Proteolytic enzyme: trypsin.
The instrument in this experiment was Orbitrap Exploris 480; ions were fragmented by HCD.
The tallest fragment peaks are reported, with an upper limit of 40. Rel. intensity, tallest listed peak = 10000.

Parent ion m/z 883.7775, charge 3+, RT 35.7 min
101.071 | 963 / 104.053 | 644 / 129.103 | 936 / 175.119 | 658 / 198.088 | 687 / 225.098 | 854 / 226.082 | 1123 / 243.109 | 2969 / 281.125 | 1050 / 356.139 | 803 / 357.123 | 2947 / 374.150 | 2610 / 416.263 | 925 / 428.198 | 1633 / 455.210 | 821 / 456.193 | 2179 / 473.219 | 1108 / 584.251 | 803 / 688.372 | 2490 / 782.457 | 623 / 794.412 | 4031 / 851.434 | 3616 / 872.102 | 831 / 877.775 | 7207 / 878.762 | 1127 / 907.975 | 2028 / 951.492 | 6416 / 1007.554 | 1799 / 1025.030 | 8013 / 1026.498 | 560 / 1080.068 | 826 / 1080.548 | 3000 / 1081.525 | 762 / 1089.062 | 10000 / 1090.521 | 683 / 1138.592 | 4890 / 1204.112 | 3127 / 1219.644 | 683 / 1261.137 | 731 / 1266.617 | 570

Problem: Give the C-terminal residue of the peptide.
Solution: The residue is arginine (R).

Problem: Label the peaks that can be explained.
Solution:
| m/z | ion |
|---|---|
| 175.119 | y1 +R |
| 416.263 | y4 +GLA |
| 1007.554 | y9 |
| 1219.644 | y11 +PD |
| 688.372 | y12^2 +R |
| 794.412 | y14^2 +PD |
| 851.434 | y15^2 +N |
| 907.975 | y16^2 +I |
| 951.492 | y17^2 +S |
| 1025.030 | y18^2 +F |
| 1089.062 | y19^2 +Q |
| 1138.592 | y20^2 +V |
| 1204.112 | y21^2 +M |
| 1261.137 | y22^2 +N |
| 243.109 | b2 +QN |
| 374.150 | b3 +M |
| 473.219 | b4 +V |
| 1080.548 | y19-NH3^2 |
| 225.098 | b2-H2O |
| 226.082 | b2-NH3 |
| 356.139 | b3-H2O |
| 357.123 | b3-NH3 |
| 455.210 | b4-H2O |
| 456.193 | b4-NH3 |
| 584.251 | b5-NH3 |
| 101.071 | a1 |
| 877.775 | p-H2O^3 |
| 104.053 | imm. M |

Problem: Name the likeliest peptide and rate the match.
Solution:
#1 QNMVQFSINPDRPDYLSVEGLAR (99%)

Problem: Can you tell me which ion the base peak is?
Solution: What appears at m/z 1089.062 is y19^2, namely the last 19 residues (QFSINPDRPDYLSVEGLAR), charge 2+.

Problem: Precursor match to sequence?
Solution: The error is +3.4 ppm, given a calculated m/z of 883.7745.